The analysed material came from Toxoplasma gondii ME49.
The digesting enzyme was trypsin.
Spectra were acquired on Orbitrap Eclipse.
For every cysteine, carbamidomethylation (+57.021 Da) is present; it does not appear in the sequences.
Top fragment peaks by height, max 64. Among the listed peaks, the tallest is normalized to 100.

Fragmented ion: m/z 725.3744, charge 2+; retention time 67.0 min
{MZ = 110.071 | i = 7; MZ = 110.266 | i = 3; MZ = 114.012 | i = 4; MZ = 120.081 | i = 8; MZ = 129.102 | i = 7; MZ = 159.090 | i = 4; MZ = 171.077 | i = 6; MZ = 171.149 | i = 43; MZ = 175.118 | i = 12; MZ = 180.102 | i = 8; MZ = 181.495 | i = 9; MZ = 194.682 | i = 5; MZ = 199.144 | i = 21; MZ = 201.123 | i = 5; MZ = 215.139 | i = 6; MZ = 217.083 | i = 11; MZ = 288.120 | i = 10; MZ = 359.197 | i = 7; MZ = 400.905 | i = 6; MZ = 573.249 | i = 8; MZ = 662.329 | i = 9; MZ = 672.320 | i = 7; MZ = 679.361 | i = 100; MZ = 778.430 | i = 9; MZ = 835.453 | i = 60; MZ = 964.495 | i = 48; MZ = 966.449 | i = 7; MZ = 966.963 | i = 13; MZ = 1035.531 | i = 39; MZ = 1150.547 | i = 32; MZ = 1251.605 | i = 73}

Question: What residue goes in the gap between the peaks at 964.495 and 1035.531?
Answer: The spacing comes out at 71.036. That corresponds to alanine (A), residue mass 71.037.

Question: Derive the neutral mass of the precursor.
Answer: Mass (neutral) 1448.734 Da, computed as (m/z − 1.00728) × 2.

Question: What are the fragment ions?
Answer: y1 175.118 | y5 679.361 | y6 778.430 | y7 835.453 | y8 964.495 | y9 1035.531 | y11 1251.605 | b2 199.144 | b7 672.320 | y5-NH3 662.329 | a2 171.149 | internal VT 201.123 | internal TD 217.083 | internal TDA 288.120

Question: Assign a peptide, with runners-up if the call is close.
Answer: VVTDAEGVPLYMR
Match probability: 99%
Runners-up: none